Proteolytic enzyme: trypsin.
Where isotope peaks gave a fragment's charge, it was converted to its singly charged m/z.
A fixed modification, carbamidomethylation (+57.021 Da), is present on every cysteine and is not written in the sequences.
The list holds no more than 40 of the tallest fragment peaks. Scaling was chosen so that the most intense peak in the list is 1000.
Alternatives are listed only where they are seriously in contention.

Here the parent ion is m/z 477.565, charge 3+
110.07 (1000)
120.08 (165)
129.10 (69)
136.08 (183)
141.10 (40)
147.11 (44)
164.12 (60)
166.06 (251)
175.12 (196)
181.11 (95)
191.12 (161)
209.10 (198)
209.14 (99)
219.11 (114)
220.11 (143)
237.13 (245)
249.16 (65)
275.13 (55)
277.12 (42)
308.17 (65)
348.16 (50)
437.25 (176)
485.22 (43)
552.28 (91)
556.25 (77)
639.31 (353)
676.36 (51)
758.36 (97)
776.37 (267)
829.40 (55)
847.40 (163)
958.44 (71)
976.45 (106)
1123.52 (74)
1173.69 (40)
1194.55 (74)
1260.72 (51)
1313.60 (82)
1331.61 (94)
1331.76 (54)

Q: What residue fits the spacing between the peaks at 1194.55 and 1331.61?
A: The peaks are 137.06 apart, matching histidine (H) with residue mass 137.06.

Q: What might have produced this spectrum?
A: VHAFEAHSDYVR
Confidence: almost certain
Also possible: none found

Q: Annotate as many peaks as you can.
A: H immonium = 110.07 | F immonium = 120.08 | Y immonium = 136.08 | y1 = 175.12 | int. HA-28 = 181.11 | int. AF-28 = 191.12 | int. HA = 209.10 | a2 = 209.14 | int. AF = 219.11 | b2 = 237.13 | int. FE = 277.12 | b3 = 308.17 | int. AFE = 348.16 | y3 = 437.25 | int. HAFE = 485.22 | y4 = 552.28 | y5 = 639.31 | y6-18 = 758.36 | y6 = 776.37 | y7-18 = 829.40 | y7 = 847.40 | y8-18 = 958.44 | y8 = 976.45 | y9 = 1123.52 | y10 = 1194.55 | y11-18 = 1313.60 | y11 = 1331.61